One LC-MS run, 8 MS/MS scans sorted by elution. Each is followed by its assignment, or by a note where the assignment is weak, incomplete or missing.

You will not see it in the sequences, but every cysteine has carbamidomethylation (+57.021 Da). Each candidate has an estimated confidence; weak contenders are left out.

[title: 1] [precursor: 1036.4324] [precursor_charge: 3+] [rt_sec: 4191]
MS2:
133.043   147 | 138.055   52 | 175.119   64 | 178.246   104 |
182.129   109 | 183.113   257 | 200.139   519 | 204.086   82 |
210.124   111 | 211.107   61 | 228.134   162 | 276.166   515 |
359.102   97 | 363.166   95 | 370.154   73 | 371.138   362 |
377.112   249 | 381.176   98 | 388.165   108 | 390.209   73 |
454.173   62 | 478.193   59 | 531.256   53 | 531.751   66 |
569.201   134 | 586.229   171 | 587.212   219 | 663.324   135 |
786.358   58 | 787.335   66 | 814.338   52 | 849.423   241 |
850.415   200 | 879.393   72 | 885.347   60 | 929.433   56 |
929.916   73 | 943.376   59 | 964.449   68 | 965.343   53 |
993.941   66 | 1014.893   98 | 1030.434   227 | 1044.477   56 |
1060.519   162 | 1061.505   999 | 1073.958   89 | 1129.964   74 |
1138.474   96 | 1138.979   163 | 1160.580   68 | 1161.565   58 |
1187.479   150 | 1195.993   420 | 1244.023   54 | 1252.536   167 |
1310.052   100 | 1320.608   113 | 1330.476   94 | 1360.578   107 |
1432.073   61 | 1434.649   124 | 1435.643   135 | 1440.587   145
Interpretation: QVCTDIN(deam)ECETGQHNCVPN(deam)SVCINTR
Estimated probability: 0.90
Competing matches: QVCTDINECETGQ(deam)HNCVPN(deam)SVCINTR 0.10
PTMs: deamidation on N7 and deamidation on N19; Calculated mass: 3106.2849 Da
Labelled peaks under the best match: C(cam) immonium at 133.043 | y1 at 175.119 | a2 at 200.139 | b2-H2O at 210.124 | b2-NH3 at 211.107 | b2 at 228.134 | y2 at 276.166 | internal CTD-H2O at 359.102 | b3-H2O at 370.154 | b3-NH3 at 371.138 | internal CTD at 377.112 | b3 at 388.165 | y3 at 390.209 | y9++ at 531.256 | b5-H2O at 586.229 | b5-NH3 at 587.212 | y5 at 663.324 | y13++ at 786.358 | b7-H2O at 814.338 | y7 at 849.423 | b15-H2O++ at 885.347 | b8-H2O at 943.376 | y8 at 964.449 | y17++ at 993.941 | b17-H2O++ at 1014.893 | precursor-H2O+++ at 1030.434 | y9-NH3 at 1044.477 | y9 at 1061.505 | y18++ at 1073.958 | y19-NH3++ at 1129.964 | y19++ at 1138.474 | y19++ 13C at 1138.979 | y10 at 1160.580 | y20-NH3++ at 1187.479 | y20++ at 1195.993 | y21-NH3++ at 1244.023 | y21++ at 1252.536 | y22++ at 1310.052 | y11 at 1320.608 | y23++ at 1360.578 | y24-NH3++ at 1432.073 | y12 at 1434.649 | y12 13C at 1435.643 | y24++ at 1440.587

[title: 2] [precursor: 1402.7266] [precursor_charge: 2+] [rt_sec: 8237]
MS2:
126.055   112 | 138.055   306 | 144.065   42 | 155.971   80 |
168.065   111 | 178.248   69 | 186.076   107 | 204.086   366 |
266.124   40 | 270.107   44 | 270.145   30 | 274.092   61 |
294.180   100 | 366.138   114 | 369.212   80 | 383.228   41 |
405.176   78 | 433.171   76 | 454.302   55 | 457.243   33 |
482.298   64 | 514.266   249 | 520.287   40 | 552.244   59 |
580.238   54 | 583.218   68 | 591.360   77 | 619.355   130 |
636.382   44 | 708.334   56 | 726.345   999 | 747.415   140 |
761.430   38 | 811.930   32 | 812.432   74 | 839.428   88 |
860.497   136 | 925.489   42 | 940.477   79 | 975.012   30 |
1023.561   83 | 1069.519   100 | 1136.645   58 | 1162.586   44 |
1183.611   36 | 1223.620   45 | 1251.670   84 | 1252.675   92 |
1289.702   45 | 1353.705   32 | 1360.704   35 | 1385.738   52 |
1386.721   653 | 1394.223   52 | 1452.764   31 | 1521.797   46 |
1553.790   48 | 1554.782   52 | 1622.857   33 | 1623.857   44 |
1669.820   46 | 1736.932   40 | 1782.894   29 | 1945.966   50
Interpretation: VPTAIHQLYLDSNK(carb)IETIPNGYFK
Estimated probability: 0.90
PTMs: carbamylation on K14; Calculated mass: 2803.4545 Da
Labelled peaks: internal PTA at 270.145 | y2 at 294.180 | b4 at 369.212 | internal PTAI at 383.228 | a5 at 454.302 | y3 at 457.243 | b5 at 482.298 | y4 at 514.266 | internal PTAIH at 520.287 | a6 at 591.360 | b6 at 619.355 | y6-NH3 at 708.334 | b7 at 747.415 | b14++ at 812.432 | b8 at 860.497 | b17-H2O++ at 975.012 | b9 at 1023.561 | b10 at 1136.645 | b11 at 1251.670 | b11 13C at 1252.675 | precursor-NH3++ at 1394.223 | y13 at 1553.790 | y13 13C at 1554.782 | b14 at 1623.857 | b15 at 1736.932

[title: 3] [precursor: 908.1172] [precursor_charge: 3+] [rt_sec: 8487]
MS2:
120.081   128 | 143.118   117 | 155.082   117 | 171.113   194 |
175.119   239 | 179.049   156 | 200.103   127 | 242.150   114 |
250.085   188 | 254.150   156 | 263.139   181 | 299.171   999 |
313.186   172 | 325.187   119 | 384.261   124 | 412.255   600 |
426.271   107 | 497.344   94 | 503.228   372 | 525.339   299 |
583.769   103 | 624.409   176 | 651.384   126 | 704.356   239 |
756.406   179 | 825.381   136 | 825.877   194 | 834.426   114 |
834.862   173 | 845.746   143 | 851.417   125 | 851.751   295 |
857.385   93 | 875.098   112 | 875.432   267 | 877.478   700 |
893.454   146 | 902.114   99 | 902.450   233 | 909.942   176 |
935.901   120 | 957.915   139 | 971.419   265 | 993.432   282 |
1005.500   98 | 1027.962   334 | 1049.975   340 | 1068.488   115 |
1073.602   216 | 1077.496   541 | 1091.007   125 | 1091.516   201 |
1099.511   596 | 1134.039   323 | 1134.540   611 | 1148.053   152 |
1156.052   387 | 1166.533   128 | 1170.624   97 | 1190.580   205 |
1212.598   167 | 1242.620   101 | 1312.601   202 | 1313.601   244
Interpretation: VAQLIVIASDETPCNPVPESYLIR, carrying a calcium ion in place of two protons (+37.947 Da) at an undetermined site
Estimated probability: 0.40
Labelled peaks: a2 at 143.118 | b2 at 171.113 | y1 at 175.119 | internal AQ at 200.103 | internal QL at 242.150 | b3 at 299.171 | internal AQL at 313.186 | y3-NH3 at 384.261 | b4 at 412.255 | internal AQLI at 426.271 | a5 at 497.344 | b5 at 525.339 | b6 at 624.409 | y5 at 651.384 | y22+++ at 851.417 | y22+++ 13C at 851.751 | y23+++ at 875.098 | y23+++ 13C at 875.432 | y7 at 877.478 | precursor-H2O+++ at 902.114 | precursor-NH3+++ at 902.450 | y16++ at 957.915 | y17++ at 993.432 | y18++ at 1049.975 | y9 at 1073.602 | y19++ at 1099.511 | y20++ at 1156.052 | y10-NH3 at 1170.624 | y21++ at 1212.598

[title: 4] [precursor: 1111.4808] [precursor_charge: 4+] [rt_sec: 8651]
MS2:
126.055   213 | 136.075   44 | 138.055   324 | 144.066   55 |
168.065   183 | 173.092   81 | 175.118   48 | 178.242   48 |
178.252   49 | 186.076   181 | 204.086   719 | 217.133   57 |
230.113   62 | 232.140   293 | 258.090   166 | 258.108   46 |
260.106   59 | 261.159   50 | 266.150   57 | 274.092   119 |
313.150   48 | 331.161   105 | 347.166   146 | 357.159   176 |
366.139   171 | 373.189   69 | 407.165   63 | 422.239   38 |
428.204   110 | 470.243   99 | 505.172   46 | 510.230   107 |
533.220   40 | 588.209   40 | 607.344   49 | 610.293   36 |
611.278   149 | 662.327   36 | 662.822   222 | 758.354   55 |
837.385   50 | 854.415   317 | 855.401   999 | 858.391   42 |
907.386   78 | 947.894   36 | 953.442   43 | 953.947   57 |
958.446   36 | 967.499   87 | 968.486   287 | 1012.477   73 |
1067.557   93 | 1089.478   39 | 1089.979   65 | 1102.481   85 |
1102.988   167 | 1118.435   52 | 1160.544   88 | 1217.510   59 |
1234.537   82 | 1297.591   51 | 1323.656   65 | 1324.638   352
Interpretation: QMLCTCLGNGVSCQETAVTQTYGGNSN(deam)GEPCVLPFTYN(deam)GR
Estimated probability: 0.60
Competing matches: QMLCTCLGNGVSCQETAVTQTYGGN(deam)SNGEPCVLPFTYN(deam)GR 0.15
Labelled peaks under the best match: Y immonium at 136.075 | internal TA at 173.092 | y1 at 175.118 | internal TQ at 230.113 | y2 at 232.140 | internal PC at 258.090 | internal QE at 258.108 | b2 at 260.106 | internal TQT-H2O at 313.150 | internal TQT at 331.161 | y3 at 347.166 | internal PCV at 357.159 | b3 at 373.189 | y7++ at 428.204 | internal PCVL at 470.243 | internal SCQE at 505.172 | y4 at 510.230 | b4 at 533.220 | y5 at 611.278 | y11++ at 662.822 | y6 at 758.354 | y7-H2O at 837.385 | y7 at 855.401 | b7 at 907.386 | y8 at 968.486 | y9 at 1067.557 | y20++ at 1102.988 | b10-NH3 at 1118.435 | b11-NH3 at 1217.510 | b11 at 1234.537 | y11 at 1324.638

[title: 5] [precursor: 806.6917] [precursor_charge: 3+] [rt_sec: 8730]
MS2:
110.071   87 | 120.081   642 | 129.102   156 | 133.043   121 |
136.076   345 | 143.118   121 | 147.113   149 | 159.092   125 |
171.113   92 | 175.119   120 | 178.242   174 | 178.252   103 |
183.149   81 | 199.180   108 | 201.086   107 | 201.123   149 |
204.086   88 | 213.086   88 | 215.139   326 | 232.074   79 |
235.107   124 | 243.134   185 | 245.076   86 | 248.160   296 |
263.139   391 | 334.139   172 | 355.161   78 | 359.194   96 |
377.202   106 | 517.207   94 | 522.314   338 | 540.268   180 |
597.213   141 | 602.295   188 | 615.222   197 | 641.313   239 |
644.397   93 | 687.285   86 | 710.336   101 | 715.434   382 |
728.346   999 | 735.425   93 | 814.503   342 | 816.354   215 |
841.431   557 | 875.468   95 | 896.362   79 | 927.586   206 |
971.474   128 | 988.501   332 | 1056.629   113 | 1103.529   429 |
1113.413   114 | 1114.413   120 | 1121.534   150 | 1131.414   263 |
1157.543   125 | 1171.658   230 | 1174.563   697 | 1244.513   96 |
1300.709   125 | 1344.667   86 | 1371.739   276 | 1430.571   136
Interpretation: FGSYCPTTCGIADFLSTYQ(deam)TK
Estimated probability: 0.99
PTMs: deamidation on Q19; Calculated mass: 2417.0556 Da
Labelled peaks: F immonium at 120.081 | y1-H2O at 129.102 | C(cam) immonium at 133.043 | Y immonium at 136.076 | internal GI-CO at 143.118 | y1 at 147.113 | internal GI at 171.113 | internal LS at 201.123 | y2 at 248.160 | internal ADF at 334.139 | y3-H2O at 359.194 | y3 at 377.202 | internal PTTCG at 517.207 | y4 at 540.268 | b5-H2O at 597.213 | b5 at 615.222 | y5 at 641.313 | y6-H2O at 710.336 | y6 at 728.346 | y7 at 841.431 | b8-H2O at 896.362 | y8-NH3 at 971.474 | y8 at 988.501 | y9 at 1103.529 | b10-H2O at 1113.413 | b10-H2O 13C at 1114.413 | b10 at 1131.414 | y10-NH3 at 1157.543 | y10 at 1174.563 | b11 at 1244.513 | y12 at 1344.667 | b13 at 1430.571

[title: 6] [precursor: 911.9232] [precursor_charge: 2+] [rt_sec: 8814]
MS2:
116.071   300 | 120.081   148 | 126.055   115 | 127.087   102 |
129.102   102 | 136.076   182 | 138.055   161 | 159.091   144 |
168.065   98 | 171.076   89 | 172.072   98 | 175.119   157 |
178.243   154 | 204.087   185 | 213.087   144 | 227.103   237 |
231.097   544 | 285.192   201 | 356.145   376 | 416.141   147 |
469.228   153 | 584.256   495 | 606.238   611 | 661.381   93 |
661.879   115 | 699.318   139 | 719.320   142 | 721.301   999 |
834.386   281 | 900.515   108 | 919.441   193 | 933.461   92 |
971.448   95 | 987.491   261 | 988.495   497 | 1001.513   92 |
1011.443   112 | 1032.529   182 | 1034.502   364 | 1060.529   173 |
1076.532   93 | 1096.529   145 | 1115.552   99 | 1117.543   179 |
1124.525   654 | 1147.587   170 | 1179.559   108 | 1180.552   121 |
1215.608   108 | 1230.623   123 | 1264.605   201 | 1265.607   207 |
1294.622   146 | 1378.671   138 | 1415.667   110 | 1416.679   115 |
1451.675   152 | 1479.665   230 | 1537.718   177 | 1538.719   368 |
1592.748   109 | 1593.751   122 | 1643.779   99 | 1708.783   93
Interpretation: GNEDIM(ox)ITVIPEEIDP, carrying a sodium ion in place of a proton (+21.982 Da) at an undetermined site
Estimated probability: 0.90
Labelled peaks: y1 at 116.071 | b2 at 172.072 | y2-H2O at 213.087 | y2 at 231.097 | b4 at 416.141 | y5-H2O at 606.238 | y6 at 721.301 | y7 at 834.386 | y8 at 933.461 | b9-H2O at 971.448 | y9 at 1034.502 | y10 at 1147.587 | y11-CH4SO at 1230.623 | y11 at 1294.622 | b13-CH4SO at 1415.667 | b13-CH4SO 13C at 1416.679 | a13 at 1451.675 | b13 at 1479.665 | b14 at 1592.748 | b14 13C at 1593.751 | b15-CH4SO at 1643.779

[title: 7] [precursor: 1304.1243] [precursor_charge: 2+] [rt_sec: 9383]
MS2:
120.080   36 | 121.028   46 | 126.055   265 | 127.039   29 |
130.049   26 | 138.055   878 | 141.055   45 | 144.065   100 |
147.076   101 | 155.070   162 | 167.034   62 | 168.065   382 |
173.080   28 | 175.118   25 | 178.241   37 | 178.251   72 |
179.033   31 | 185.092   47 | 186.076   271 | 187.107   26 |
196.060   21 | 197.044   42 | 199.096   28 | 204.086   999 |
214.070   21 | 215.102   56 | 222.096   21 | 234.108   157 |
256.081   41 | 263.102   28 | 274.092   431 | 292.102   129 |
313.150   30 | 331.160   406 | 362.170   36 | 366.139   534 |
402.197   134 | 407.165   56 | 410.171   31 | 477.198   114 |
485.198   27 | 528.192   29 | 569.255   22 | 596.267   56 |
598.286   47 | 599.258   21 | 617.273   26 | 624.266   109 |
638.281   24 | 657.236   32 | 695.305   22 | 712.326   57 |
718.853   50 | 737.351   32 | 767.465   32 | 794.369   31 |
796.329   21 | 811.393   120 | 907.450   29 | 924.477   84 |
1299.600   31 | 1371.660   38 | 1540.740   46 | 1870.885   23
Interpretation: DVFDFIPGSDQLNVISCQGLAPSQ
Estimated probability: 0.90
PTMs: only the fixed ones; Calculated mass: 2606.2323 Da
Labelled peaks: F immonium at 120.080 | y1-NH3 at 130.049 | y1 at 147.076 | a2 at 187.107 | b2 at 215.102 | y2 at 234.108 | y3-H2O at 313.150 | y3 at 331.160 | b3 at 362.170 | y4 at 402.197 | b4 at 477.198 | a5 at 596.267 | b5 at 624.266 | b6 at 737.351 | y18 at 1870.885

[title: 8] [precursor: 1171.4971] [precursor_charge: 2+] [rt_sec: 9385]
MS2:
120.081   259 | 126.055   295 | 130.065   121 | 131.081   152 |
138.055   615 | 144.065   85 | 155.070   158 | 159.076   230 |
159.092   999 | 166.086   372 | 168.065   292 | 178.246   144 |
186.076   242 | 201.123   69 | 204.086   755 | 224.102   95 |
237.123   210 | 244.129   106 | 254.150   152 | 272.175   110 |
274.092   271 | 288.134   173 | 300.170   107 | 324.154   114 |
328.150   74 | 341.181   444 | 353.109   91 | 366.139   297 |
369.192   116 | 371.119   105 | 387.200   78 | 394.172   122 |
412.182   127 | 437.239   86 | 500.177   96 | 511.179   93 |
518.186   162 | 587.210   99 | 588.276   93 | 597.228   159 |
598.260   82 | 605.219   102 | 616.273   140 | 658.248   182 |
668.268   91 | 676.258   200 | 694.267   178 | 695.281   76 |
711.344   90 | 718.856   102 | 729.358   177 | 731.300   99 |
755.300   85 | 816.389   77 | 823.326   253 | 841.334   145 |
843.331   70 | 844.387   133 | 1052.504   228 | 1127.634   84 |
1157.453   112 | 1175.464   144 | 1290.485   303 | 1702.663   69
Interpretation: EDGSFSAFGNYDPSGSTWLSAF
Estimated probability: 0.90
PTMs: none; Calculated mass: 2340.9811 Da
Labelled peaks: F immonium at 120.081 | W immonium at 159.092 | y1 at 166.086 | y2 at 237.123 | y3 at 324.154 | internal WLS-H2O at 369.192 | b4-H2O at 371.119 | internal WLS at 387.200 | y4 at 437.239 | b5-H2O at 518.186 | b6-H2O at 605.219 | internal PSGSTW at 616.273 | b7-H2O at 676.258 | b7 at 694.267 | b8-H2O at 823.326 | b8 at 841.334 | y10 at 1052.504 | b11-H2O at 1157.453 | b11 at 1175.464 | b12 at 1290.485

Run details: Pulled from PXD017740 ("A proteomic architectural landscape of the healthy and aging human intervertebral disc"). In terms of species, the sample is from Homo sapiens. Recorded for this sample: material: intervertebral disc; extract: 4M guanidine hydrochloride extract, tryptic peptides; fraction: high pH reversed-phase fraction 2. Enzymatic digestion was performed using trypsin. Note that the data were acquired on Orbitrap Fusion Lumos with HCD fragmentation.